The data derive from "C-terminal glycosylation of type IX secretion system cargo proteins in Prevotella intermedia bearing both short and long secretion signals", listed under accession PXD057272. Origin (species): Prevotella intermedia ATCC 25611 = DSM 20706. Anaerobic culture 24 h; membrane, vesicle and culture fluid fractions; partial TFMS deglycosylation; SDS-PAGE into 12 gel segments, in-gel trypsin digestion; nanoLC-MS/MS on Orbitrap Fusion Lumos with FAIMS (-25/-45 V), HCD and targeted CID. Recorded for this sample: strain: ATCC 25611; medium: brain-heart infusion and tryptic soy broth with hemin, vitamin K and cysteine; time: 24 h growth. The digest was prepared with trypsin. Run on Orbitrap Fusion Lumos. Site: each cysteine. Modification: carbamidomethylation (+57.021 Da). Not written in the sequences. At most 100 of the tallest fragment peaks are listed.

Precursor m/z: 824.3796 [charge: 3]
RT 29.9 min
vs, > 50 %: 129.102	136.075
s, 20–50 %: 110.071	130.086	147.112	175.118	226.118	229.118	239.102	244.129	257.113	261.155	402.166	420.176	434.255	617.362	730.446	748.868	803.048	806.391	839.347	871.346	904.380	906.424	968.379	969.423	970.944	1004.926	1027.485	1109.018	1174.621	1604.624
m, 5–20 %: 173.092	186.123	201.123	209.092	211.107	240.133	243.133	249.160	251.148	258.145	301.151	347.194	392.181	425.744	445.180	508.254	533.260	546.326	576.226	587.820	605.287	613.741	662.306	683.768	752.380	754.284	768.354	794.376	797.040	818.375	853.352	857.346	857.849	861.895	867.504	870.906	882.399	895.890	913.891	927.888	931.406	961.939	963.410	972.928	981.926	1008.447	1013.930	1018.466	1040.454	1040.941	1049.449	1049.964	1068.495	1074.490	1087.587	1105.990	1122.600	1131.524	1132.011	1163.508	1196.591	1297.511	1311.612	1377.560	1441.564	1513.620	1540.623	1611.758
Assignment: M(+15.99)GYDRDVN(+0.98)GGSGASGYHIATALNK (99%)
PTMs: oxidation on M1 and deamidation on N8; Chemical formula: C103H159N31O38S; Theoretical neutral mass: 2470.1183 Da; Error: -0.5 ppm; Explained intensity: 48%; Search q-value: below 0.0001; Measured neutral mass: 2470.117 Da
Fragment annotation: y1 +K = 147.11, y2 +N = 261.16, y5 +TAL = 546.33, y6 +A = 617.36, y7 +I = 730.45, y8 +H = 867.50, y8(2+) = 434.26, y10 +GY = 1087.59, y11 +S = 1174.62, y11(2+) = 587.82, y16(2+) = 752.38, b6 = 754.28, b7 +V = 853.35, b8 +N(+0.98) = 968.38, b12(2+) = 613.74, b13 +A = 1297.51, b15 +SG = 1441.56, b16 +Y = 1604.62, b17(2+) +H = 871.35, b18(2+) +I = 927.89, b19(2+) +A = 963.41, b20(2+) +T = 1013.93, b21(2+) +A = 1049.45, b22(2+) +L = 1105.99, y1-H2O = 129.10, y1-NH3 = 130.09, y2-NH3 = 244.13, y8-NH3(2+) = 425.74, b8-CH4SO = 904.38, b11-H2O(2+) = 576.23, b14-H2O(2+) = 683.77, b15-CH4SO = 1377.56, b16-CH4SO = 1540.62, b20-H2O(2+) = 1004.93, b21-H2O(2+) = 1040.45, b21-NH3(2+) = 1040.94, precursor-CH4SO(3+) = 803.05, precursor-H2O(3+) = 818.38, int(SGYH) = 445.18, Imm-H = 110.07, Imm-Y = 136.08